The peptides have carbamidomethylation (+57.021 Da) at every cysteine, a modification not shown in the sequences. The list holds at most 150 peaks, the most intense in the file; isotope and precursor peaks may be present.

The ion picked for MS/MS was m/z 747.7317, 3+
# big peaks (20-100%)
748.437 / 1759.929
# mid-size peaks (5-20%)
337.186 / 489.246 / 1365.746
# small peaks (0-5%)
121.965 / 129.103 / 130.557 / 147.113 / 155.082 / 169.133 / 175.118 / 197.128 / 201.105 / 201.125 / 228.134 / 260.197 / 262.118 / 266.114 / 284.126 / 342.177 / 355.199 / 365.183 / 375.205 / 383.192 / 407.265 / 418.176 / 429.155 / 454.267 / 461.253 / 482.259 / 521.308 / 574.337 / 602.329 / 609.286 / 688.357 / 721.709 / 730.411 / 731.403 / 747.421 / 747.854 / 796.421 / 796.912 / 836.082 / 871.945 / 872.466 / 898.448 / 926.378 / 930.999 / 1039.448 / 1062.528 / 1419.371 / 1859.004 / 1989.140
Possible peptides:
#1 EGPVVPAPEPLTRPPAGLACGR: fairly high
Explained intensity: 45%; Cleavages seen: 7 of 21; Protein's organism: Trichoplusia ni; Neutral mass: 2240.173 Da; Stretches of unproven order: E1-P3, P6-A7, P8-E9, P10-R13, P14-G21
Explained peaks:
int GP 155.082
int PV-CO 169.133
y1 175.118
int PV 197.128
b3-H2O 266.114
b3 284.126
a4 355.199
b4-H2O 365.183
b4 383.192
a5 454.267
b5 482.259
y15^2 796.421
y17-NH3^2 871.945
y9 898.448
y13 1365.746
y17 1759.929
y18 1859.004

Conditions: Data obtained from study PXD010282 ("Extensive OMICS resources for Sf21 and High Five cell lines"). Species listed for the study: Spodoptera frugiperda and Trichoplusia ni. Conditions of this sample: strain: High Five; material: cells; extract: tryptic peptides, high pH reversed-phase prefractionated; method: MaxQuant Andromeda peak list, HCD FTMS. Proteolysis: trypsin. Charge deconvolution was applied to those fragments whose charge was readable.